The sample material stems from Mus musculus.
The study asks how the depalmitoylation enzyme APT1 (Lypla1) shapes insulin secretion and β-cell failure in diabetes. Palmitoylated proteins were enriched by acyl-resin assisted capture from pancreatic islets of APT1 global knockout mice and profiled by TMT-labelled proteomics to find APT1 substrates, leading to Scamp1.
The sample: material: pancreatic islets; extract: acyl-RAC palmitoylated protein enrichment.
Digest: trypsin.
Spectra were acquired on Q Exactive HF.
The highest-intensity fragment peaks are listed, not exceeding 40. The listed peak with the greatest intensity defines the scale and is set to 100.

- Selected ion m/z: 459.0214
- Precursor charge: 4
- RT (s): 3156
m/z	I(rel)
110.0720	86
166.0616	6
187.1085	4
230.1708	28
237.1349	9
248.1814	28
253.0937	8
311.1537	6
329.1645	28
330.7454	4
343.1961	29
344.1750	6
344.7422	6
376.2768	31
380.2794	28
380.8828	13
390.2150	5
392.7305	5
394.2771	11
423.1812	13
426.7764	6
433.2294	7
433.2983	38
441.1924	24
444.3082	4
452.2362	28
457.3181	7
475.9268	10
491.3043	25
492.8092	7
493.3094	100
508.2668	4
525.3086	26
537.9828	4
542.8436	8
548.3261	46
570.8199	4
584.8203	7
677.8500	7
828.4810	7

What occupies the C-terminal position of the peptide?
Lysine (K).

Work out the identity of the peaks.
y(1) 376.28 | y(2) 433.30 | y(3) 548.33 | y(4)(2+) 343.20 | y(5)(2+) 392.73 | b(2)(2+) 344.74 | b(3)(2+) 394.28 | b(5)(2+) 525.31 | imm(H) 110.07 | cleaved tag 230.17

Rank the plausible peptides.
1. [TMT6plex]-TK[TMT6plex]VM[Oxidation]DVHDGK[TMT6plex], probability 0.99

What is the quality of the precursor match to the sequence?
Since the calculated m/z is 459.0181, the error works out to +7.1 ppm.

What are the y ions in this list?
y1, y2, y3, y4 and y5.